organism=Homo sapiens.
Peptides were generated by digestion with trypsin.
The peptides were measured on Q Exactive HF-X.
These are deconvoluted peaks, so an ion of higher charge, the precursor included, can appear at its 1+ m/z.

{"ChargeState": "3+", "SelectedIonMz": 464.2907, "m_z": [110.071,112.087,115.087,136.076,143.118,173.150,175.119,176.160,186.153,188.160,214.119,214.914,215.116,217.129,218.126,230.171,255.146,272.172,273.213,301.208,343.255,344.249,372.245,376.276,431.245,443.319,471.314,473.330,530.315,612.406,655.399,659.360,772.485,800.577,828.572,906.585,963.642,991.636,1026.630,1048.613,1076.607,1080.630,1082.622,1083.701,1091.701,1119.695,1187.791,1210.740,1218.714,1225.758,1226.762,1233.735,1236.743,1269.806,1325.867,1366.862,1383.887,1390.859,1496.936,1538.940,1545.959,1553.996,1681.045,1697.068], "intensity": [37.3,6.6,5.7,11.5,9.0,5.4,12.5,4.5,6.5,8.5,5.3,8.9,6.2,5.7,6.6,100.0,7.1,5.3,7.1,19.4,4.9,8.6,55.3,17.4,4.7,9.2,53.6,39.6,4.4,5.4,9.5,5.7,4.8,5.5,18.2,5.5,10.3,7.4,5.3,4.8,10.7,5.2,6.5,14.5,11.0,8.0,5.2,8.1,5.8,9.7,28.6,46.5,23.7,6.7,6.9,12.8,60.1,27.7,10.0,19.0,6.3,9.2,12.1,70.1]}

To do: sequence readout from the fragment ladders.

For precursor m/z 464.2907 and charge 3+: neutral mass 1389.850 Da.

Stepping through the y ions from the C-terminus, beginning from water plus a proton (19.018):
y1 175.119: +156.101 = R
y2 272.172: +97.053 = P
y? 1048.613: +776.441 = residues not identified by this step
Step from the final y ion to the whole peptide (MH+): 342.24 = L/I with the terminal +229.16

The b series is read from the N-terminus and starts from a proton (1.007):
b1 343.255: +342.248 = L/I with the terminal +229.16
b2 471.314: +128.059 = Q
b3 828.572: +357.258 = K(+229.16)
b4 991.636: +163.064 = Y
b5 1119.695: +128.059 = Q
Gap from the last b ion to MH+ - H2O: 253.15 = possibly P + R

Answer: the peptide is [TMT6plex]-LQK[TMT6plex]YQPR, with calculated mass 1389.850 Da. Telling L from I takes more than these masses.

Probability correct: 99%
Peak identities: y1 175.119 | y2 272.172 | y6 1048.613 | b1 343.255 | b2 471.314 | b3 828.572 | b4 991.636 | b5 1119.695 | y2-17 255.146 | a2 443.319 | a3 800.577 | a4 963.642 | a5 1091.701 | parent 1390.859 | imm. R-17 112.087 | imm. Y 136.076 | tag ion 230.171